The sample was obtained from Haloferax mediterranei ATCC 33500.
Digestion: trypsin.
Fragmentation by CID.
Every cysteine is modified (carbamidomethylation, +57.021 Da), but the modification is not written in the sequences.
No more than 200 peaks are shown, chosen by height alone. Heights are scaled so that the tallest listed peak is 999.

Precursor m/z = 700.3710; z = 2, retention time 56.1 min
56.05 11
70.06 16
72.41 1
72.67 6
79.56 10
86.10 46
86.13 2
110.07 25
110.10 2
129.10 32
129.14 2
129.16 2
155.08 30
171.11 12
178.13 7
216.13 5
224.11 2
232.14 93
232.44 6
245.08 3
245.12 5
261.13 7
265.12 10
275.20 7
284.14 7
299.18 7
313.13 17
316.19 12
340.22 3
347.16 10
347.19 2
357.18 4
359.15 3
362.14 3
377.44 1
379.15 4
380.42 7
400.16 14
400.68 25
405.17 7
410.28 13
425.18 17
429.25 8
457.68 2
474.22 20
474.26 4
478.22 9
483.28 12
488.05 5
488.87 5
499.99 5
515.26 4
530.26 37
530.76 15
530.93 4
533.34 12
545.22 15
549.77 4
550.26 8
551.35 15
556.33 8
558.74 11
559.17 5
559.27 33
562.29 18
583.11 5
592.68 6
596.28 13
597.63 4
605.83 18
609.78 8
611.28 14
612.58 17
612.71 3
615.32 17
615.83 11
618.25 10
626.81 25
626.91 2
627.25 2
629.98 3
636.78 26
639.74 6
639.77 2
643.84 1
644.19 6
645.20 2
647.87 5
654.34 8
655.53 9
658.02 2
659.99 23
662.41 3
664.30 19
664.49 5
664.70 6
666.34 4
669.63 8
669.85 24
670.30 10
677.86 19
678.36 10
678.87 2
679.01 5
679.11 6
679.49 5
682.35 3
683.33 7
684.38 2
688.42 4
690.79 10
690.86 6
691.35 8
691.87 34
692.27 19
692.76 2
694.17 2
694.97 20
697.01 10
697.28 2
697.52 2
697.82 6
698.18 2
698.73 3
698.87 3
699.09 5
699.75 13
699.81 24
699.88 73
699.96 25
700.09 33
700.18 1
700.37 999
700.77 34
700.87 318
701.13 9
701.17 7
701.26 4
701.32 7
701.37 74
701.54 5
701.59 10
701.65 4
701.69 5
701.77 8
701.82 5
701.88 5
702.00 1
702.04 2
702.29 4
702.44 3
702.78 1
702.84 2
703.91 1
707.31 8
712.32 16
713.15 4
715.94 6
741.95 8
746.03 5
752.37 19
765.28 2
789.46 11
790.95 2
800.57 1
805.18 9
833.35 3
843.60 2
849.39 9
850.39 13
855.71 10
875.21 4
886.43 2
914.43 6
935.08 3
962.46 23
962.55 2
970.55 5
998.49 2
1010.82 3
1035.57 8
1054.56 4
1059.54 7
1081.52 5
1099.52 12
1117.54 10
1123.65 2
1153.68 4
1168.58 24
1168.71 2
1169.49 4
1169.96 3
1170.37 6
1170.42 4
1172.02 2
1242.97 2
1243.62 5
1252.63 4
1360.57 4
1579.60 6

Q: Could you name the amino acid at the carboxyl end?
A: Arginine, written R.

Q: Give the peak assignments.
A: 232.14 is y(2), 347.16 is y(3), 611.28 is y(5), 712.32 is y(6), 849.39 is y(7), 962.46 is y(8), 1059.54 is y(9), 530.26 is y(9)++, 615.32 is y(11)++, 171.11 is b(2), 551.35 is b(6), 688.42 is b(7), 789.46 is b(8), 1168.58 is b(11), 1099.52 is y(10)-NH3, 549.77 is y(10)-H2O++, 550.26 is y(10)-NH3++, 533.34 is b(6)-H2O, 1035.57 is b(10)-H2O, 691.35 is parent-H2O++, 691.87 is parent-NH3++, 700.37 is parent++, 70.06 is immonium P, 86.10 is immonium L/I, 110.07 is immonium H, 530.76 is y(9)++ iso1, 700.87 is parent++ iso1

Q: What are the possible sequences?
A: {"LGLGPLHTTYDGR": "99%"}

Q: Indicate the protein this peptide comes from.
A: Nitrous-oxide reductase (nosZ, I3R9L6), residues 409 to 421.

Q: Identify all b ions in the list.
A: b2, b6, b7, b8 and b11.

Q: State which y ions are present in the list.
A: y2, y3, y5, y6, y7, y8, y9 and y11.